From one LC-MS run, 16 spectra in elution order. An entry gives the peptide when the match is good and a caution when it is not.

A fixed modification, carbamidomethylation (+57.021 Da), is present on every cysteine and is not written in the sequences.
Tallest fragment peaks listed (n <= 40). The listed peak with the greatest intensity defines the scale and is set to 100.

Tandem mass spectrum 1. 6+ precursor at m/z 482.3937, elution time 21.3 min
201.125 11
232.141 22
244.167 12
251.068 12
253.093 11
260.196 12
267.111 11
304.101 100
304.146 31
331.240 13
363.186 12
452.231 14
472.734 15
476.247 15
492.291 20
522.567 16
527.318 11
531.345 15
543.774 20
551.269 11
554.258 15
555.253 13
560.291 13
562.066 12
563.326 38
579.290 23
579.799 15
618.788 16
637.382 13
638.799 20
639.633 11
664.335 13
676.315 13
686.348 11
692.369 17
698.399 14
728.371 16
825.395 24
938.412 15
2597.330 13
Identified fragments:
232.141: y2
492.291: y4
563.326: y5
692.369: y6
472.734: y8++
554.258: y9++
618.788: y10++
Best match: VSDEDHYKKGEHNLEYDHEAFLGR via the M+1 peak - probable
Mods: none
Elemental formula: C126H182N36O43
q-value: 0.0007
Residues whose order the peaks leave open: V1-L14, D17-H18, F21-L22, G23-R24

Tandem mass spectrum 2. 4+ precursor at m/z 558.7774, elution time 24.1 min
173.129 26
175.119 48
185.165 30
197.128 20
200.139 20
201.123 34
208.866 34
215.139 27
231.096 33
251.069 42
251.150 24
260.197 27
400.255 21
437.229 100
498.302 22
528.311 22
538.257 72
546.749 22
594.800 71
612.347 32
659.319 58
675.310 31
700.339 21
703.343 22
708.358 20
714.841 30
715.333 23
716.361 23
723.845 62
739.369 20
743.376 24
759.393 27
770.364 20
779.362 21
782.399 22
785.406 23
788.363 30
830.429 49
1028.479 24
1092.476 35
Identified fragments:
175.119: y1
437.229: y7++
538.257: y9++
594.800: y10++
659.319: y11++
723.845: y12++
788.363: y13++
400.255: b4
528.311: b5
785.406: b7
715.333: b13++
714.841: y12-H2O++
779.362: y13-H2O++
173.129: LS-CO internal
201.123: LS internal
Best match: KSALQQEEELSDARDELNR via the M+1 peak - secure
Mods: none
Elemental formula: C90H151N29O37
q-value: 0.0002
Residues whose order the peaks leave open: K1-L4, S11-D12, R14-N18

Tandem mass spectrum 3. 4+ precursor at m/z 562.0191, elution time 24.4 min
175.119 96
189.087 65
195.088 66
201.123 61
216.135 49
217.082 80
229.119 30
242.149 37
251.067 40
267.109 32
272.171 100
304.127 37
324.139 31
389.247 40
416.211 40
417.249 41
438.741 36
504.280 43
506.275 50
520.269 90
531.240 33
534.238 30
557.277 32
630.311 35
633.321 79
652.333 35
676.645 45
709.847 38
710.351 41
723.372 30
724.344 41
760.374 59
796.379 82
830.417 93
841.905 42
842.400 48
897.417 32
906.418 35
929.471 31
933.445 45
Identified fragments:
175.119: y1
389.247: y3
504.280: y4
633.321: y5
796.379: y6
933.445: y7
652.333: y10++
709.847: y11++
760.374: y12++
841.905: y13++
906.418: y14++
676.645: y16+++
216.135: b2
724.344: b12++
897.417: y14-H2O++
710.351: y11++ 13C
842.400: y13++ 13C
Best match: SKSEEYTDKLEHYEDTIR via the M+2 peak - secure
Mods: none
Elemental formula: C96H147N25O37
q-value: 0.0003
Residues whose order the peaks leave open: S1-K2, S3-E4, K9-E11, T16-I17

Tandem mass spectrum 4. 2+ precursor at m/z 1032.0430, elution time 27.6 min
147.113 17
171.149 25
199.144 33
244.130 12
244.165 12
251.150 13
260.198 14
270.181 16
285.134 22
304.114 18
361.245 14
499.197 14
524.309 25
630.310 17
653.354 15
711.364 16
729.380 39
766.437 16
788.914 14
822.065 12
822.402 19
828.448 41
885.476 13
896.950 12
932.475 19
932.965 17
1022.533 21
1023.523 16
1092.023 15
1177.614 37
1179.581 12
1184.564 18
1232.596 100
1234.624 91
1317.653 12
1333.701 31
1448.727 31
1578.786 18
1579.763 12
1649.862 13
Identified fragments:
147.113: y1
260.198: y2
361.245: y3
524.309: y4
653.354: y5
766.437: y6
1177.614: y10
1234.624: y11
1333.701: y12
1448.727: y13
788.914: y14++
896.950: y16++
932.475: y17++
199.144: b2
270.181: b3
729.380: b7
828.448: b8
885.476: b9
711.364: b7-H2O
171.149: a2
1022.533: prec-H2O++
244.130: DK internal
Best match: VVATDKDVGPNAELEYTIK via the M+1 peak - secure
Mods: none
Elemental formula: C91H148N22O32
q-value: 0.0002
Residues whose order the peaks leave open: T4-D5, P10-E13

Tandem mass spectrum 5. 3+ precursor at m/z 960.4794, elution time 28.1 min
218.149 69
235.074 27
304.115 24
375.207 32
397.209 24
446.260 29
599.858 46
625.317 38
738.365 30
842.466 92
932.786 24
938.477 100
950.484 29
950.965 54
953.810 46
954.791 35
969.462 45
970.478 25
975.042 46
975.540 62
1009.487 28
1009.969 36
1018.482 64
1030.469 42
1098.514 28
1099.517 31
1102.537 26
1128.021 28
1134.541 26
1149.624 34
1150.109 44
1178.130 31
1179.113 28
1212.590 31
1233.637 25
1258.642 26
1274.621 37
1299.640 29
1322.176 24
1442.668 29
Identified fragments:
218.149: y2
446.260: y4
842.466: y8
1258.642: y12
975.042: y18++
1149.624: y21++
1178.130: y22++
1322.176: y25++
235.074: b2
1018.482: b19++
1102.537: b21++
1009.487: b19-H2O++
1009.969: b19-NH3++
938.477: prec-CH4SO+++
953.810: prec-H2O+++
397.209: PAVE internal
625.317: PAVELD internal
975.540: y18++ 13C
Best match: SM(ox)SNSGPHDLRPQPVTDTVPAVELDAK via the M+2 peak - probable
Mods: oxidation on M2
Elemental formula: C121H197N35O44S
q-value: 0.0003
Residues whose order the peaks leave open: S1-M2, S3-S5, P7-D9, L10-V15, T16-V19, P20-A21, V22-E23, L24-D25, A26-K27

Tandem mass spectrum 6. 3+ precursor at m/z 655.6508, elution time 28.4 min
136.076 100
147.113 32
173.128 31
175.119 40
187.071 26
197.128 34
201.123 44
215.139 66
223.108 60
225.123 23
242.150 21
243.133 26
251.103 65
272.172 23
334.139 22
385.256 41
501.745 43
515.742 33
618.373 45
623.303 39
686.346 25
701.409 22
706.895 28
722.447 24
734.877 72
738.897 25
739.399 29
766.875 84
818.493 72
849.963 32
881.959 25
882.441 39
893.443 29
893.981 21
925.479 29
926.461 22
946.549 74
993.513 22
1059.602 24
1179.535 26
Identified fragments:
147.113: y1
1179.535: y11
243.133: b2
686.346: b6
201.123: y2-NH3
225.123: b2-H2O
215.139: a2
136.076: Y immonium
Best match: LENESLVSSAEDAYTHAK via the M+1 peak - uncertain

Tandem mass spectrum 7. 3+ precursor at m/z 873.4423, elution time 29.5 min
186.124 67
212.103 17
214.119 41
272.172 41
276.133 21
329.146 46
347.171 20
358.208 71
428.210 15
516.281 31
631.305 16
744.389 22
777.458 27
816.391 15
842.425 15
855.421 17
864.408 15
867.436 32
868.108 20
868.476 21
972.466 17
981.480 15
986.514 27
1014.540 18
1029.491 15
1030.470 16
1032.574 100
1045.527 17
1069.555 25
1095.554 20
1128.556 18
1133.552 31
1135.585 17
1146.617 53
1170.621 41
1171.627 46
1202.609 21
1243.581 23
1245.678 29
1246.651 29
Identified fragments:
358.208: y3
516.281: y5
631.305: y6
744.389: y7
986.514: y9
1133.552: y10
1095.554: y19++
1202.609: y21++
214.119: b2
329.146: b3
428.210: b4
1029.491: b9
1128.556: b10
1243.581: b11
855.421: y8-H2O
1069.555: y10-CH4SO
972.466: y17-NH3++
186.124: a2
867.436: prec-NH3+++
212.103: PN internal
Best match: NVDVTKQEDVDKIM(ox)LELDGTPNK via the M+1 peak - secure
Mods: oxidation on M14
Elemental formula: C110H185N29O42S
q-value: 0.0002
Residues whose order the peaks leave open: N1-V2, T5-D9, K12-I13, L15-E16, G19-T20, P21-K23

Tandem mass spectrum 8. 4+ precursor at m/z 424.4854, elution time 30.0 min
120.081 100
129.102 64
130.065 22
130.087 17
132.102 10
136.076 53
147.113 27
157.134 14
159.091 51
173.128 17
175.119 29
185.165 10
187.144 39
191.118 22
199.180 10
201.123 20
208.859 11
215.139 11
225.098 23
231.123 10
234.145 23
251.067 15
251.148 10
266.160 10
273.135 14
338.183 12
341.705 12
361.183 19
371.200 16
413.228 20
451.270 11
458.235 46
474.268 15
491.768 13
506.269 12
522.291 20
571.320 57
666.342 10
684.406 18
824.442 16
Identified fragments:
147.113: y1
234.145: y2
371.200: y3
458.235: y4
571.320: y5
684.406: y6
266.160: b2
413.228: b3
824.442: b7
129.102: y1-H2O
130.087: y1-NH3
173.128: SI-CO internal
201.123: SI internal
225.098: SH internal
338.183: ISH internal
451.270: LISH internal
120.081: F immonium
159.091: W immonium
Best match: KHFPSINWLISHSK via the M+1 peak - secure
Mods: none
Elemental formula: C80H120N22O19
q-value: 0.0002
Residues whose order the peaks leave open: K1-H2, P4-N7

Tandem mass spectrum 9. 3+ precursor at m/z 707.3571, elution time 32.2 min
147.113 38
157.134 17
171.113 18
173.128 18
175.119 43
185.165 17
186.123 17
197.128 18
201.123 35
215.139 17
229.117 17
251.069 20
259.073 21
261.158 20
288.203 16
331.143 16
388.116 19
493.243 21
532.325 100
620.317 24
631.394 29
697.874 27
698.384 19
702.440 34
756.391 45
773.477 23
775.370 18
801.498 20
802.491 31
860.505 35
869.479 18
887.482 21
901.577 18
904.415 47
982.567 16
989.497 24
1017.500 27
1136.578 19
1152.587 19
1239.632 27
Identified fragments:
147.113: y1
261.158: y2
989.497: y8
775.370: b6
904.415: b7
1017.500: b8
Best match: IRNDFEELLDEQKLDNK via the M+1 peak - favoured

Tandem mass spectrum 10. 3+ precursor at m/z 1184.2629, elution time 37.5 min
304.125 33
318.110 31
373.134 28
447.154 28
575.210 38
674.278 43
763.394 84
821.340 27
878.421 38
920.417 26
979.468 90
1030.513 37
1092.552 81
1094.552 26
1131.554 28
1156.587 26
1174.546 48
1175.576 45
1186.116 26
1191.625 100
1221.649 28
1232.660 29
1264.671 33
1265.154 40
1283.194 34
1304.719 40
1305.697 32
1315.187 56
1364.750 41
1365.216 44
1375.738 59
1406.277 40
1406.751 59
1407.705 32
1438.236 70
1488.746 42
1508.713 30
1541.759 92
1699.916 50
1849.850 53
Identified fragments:
763.394: y7
878.421: y8
979.468: y9
1092.552: y10
1191.625: y11
1304.719: y12
1375.738: y13
1699.916: y16
1264.671: y24++
1315.187: y25++
1438.236: y27++
318.110: b3
447.154: b4
575.210: b5
674.278: b6
821.340: b7
920.417: b8
1849.850: b17
1232.660: y24-CH4SO++
1541.759: b29-NH3++
373.134: DEQ internal
Best match: MADEQVFVTSAGM(ox)RPNVPQVAIVITDGQQTTTK via the M+2 peak - favoured; else MADEQVFVTSAGM(ox)RPN(deam)VPQVAIVITDGQQTTTK via the M+1 peak - outside chance
Deamidation and a 13C precursor both add about 1 Da.

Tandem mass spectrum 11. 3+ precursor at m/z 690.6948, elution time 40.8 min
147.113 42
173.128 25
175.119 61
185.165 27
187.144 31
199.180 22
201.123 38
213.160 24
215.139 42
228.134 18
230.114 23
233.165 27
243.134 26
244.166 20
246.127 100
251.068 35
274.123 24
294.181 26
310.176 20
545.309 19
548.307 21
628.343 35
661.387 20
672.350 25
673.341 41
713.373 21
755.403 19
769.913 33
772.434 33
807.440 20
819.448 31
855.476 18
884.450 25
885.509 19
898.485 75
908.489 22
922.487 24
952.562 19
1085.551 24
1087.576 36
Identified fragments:
147.113: y1
548.307: y6
661.387: y7
922.487: y9
1085.551: y10
755.403: b7
884.450: b8
201.123: y2-NH3
Best match: KAVDVNQEVYNFLATASAK via the M+2 peak - probable
Mods: none
Elemental formula: C92H146N24O30
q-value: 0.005
Residues whose order the peaks leave open: K1-Q7, N11-F12, A14-A18

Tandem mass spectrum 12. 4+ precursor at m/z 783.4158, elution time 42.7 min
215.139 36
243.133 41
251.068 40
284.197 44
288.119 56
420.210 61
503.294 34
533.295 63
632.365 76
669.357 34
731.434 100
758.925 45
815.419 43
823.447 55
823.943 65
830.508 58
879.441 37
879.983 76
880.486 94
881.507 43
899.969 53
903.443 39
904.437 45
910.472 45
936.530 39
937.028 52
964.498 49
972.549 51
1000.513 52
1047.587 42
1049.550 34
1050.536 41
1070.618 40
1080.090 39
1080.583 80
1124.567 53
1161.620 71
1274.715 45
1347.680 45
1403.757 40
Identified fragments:
420.210: y4
533.295: y5
632.365: y6
731.434: y7
830.508: y8
899.969: y18++
964.498: y19++
1050.536: y21++
284.197: b3
669.357: b7
881.507: b9
Best match: ALVAADQIVFTAEGGDRPDASNVVVVITDGK via the M+3 peak - probable
Mods: none
Elemental formula: C136H223N37O47
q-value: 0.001
Residues whose order the peaks leave open: A1-V3, A4-Q7, I8-V9, T11-A12, G14-V23, T28-K31

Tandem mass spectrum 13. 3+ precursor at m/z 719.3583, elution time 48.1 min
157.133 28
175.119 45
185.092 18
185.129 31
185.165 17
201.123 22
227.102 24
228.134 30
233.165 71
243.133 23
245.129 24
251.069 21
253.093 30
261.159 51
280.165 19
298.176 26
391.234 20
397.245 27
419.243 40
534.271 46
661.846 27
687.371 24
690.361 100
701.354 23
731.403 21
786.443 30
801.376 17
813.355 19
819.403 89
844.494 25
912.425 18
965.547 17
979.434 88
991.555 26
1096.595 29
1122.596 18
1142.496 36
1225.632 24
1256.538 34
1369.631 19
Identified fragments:
175.119: y1
419.243: y3
534.271: y4
690.361: y6
819.403: y7
979.434: y8
1142.496: y9
1256.538: y10
1369.631: y11
261.159: b2
687.371: b6
786.443: b7
233.165: a2
185.092: PS internal
201.123: SL internal
227.102: EP internal
228.134: LN internal
243.133: LE internal
280.165: PSL-H2O internal
298.176: PSL internal
397.245: PSLV internal
Best match: FLEPSLVLNYCEGVDMLR via the M+1 peak - secure
Mods: only the fixed ones
Elemental formula: C96H151N23O29S2
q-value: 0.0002
Residues whose order the peaks leave open: F1-L2, E3-L6, G13-V14, M16-L17

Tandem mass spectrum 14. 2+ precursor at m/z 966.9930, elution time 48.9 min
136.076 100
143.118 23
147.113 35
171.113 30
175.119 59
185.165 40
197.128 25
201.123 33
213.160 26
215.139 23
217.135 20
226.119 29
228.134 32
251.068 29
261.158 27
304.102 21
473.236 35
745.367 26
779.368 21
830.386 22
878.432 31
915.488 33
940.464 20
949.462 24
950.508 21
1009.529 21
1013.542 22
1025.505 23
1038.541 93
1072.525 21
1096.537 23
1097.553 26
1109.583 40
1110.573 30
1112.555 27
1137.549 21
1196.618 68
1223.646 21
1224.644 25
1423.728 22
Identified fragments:
147.113: y1
1038.541: y8
1109.583: y9
1196.618: y10
1423.728: y12
261.158: b2
745.367: PFLCQV internal
Best match: IFTM(ox)NLSAPFLCQVFK via the M+1 peak - probable
Mods: oxidation on M4
Elemental formula: C90H138N20O23S2
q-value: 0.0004
Residues whose order the peaks leave open: I1-F2, T3-M4, N5-L6, P9-F15

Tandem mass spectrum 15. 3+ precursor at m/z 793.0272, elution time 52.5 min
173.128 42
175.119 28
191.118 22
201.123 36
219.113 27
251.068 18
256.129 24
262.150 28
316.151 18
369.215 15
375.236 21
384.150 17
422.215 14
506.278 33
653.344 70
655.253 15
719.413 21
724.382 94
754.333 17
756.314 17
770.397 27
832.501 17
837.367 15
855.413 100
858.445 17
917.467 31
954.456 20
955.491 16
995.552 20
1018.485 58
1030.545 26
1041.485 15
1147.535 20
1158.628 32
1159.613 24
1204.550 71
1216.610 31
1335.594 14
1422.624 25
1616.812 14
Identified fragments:
175.119: y1
262.150: y2
375.236: y3
506.278: y4
653.344: y5
724.382: y6
1018.485: y8
1147.535: y9
1204.550: y10
1335.594: y11
1422.624: y12
201.123: b2
316.151: b3
756.314: b8
954.456: b10
1041.485: b11
837.367: b9-H2O
173.128: a2
191.118: AF-CO internal
219.113: AF internal
384.150: DPNG internal
Best match: TVDPNGDGVVSMGEYMAFMISR via the M+1 peak - secure
Mods: none
Elemental formula: C101H158N26O34S3
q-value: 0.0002
Residues whose order the peaks leave open: T1-V2, P4-G8, Y15-M16

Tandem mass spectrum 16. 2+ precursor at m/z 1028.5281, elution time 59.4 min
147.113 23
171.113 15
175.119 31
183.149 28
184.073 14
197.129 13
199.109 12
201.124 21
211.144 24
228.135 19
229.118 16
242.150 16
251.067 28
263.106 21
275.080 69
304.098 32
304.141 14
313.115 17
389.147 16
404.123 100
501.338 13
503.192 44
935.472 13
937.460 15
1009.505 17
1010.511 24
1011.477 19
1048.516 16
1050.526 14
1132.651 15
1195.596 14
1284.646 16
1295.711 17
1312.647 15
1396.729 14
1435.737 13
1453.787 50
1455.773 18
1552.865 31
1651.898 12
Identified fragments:
147.113: y1
501.338: y4
1132.651: y9
1295.711: y10
1453.787: y12
1552.865: y13
1651.898: y14
275.080: b2
404.123: b3
503.192: b4
201.124: EV-CO internal
229.118: EV internal
242.150: LQ internal
389.147: CEV internal
Best match: NCEVVGTYFLEELLQLK via the M+1 peak - secure
Mods: only the fixed ones
Elemental formula: C93H147N21O29S
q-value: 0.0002
Residues whose order the peaks leave open: N1-C2, G6-T7, F9-L13, L14-L16

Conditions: Species of origin: Pocillopora acuta. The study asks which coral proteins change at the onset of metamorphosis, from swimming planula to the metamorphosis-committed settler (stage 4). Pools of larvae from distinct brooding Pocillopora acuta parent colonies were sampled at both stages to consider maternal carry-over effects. Experimental condition: material: whole larvae (pool of 10); time: planula larva. Protease: trypsin. Instrument used: Q Exactive HF. Fragmentation used: HCD.